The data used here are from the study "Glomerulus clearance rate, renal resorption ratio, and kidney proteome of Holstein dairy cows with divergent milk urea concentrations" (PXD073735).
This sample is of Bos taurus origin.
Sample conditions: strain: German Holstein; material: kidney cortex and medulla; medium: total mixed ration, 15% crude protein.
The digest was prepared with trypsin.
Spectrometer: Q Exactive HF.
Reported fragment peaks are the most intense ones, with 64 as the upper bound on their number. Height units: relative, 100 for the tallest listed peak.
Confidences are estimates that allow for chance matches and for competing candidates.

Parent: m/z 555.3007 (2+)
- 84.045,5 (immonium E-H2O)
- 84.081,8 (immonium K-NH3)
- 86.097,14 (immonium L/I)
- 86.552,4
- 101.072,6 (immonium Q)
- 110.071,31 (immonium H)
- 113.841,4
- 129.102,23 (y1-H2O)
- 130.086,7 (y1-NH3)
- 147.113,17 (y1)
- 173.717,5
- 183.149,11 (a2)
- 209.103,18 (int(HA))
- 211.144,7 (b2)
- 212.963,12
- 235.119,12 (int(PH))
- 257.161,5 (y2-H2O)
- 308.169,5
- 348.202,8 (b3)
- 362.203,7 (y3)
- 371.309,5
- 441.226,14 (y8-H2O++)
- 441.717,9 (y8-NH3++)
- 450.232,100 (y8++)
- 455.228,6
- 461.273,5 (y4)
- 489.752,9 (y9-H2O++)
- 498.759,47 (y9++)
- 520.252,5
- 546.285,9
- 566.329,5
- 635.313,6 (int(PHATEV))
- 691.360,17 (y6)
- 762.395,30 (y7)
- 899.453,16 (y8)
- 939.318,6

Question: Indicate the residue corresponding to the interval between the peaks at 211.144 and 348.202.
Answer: The peaks are 137.058 apart, matching histidine (H) with residue mass 137.059.

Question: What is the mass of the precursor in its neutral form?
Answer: Evaluating 2 × (m/z − 1.00728) gives 1108.587 Da.

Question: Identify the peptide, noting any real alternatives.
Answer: LPHATEVSQK (very high)